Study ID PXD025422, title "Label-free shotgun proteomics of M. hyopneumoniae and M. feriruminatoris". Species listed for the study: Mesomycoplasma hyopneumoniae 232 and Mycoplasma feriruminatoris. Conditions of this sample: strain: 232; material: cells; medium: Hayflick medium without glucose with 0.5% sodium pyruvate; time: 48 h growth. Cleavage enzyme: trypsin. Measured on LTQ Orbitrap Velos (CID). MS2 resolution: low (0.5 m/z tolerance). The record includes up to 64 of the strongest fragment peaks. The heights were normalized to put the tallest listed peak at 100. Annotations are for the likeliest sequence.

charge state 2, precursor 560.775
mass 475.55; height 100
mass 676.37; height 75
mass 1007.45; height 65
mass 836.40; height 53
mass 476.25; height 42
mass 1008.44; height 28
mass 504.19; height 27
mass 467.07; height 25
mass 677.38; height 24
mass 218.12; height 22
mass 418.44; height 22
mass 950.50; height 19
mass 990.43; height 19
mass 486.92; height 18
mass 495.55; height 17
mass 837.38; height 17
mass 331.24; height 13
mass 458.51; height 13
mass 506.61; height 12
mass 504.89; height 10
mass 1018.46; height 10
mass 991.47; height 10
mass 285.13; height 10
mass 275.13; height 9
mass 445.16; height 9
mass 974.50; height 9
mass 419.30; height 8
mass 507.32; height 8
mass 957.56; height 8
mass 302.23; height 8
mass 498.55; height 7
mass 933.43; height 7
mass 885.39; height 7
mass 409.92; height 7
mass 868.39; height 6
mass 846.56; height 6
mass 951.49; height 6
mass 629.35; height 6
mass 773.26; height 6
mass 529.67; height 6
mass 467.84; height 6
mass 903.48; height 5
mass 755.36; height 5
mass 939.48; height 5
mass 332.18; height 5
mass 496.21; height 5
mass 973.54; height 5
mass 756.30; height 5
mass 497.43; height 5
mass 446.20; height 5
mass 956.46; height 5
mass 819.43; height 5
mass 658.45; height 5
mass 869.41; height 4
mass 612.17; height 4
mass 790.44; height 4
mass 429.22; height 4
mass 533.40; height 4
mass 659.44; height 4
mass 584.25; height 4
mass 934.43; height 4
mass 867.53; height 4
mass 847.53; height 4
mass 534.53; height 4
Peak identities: {"y2": 218.12, "y3": 331.24, "y7": 676.37, "y8": 836.40, "y9": 950.50, "y9++": 475.55, "y10": 1007.45, "y10++": 504.19, "b3": 285.13, "b4": 445.16, "b8": 790.44, "b9": 903.48, "b10": 974.50, "y7-H2O": 658.45, "y8-NH3": 819.43, "y9-NH3": 933.43, "y10-NH3": 990.43, "b8-NH3": 773.26, "b9-H2O": 885.39, "b10-H2O": 956.46, "y7 M+1": 677.38, "y8 M+1": 837.38, "y9-NH3 M+1": 934.43, "y9 M+1": 951.49, "y10-NH3 M+1": 991.47, "y10 M+1": 1008.44}
Sequence: IGNC[Carbamidomethyl]NSGSIAK
Confidence in the match: very strong
Not ruled out: nothing close
Modified residues: carbamidomethylation on C4; Elemental formula: C44H77N15O17S; Monoisotopic mass: 1119.5343 Da; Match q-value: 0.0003; Source protein: Uncharacterized protein (mhp173, Q601M9); Protein positions: 252-262; Residues whose order the peaks leave open: N5-S8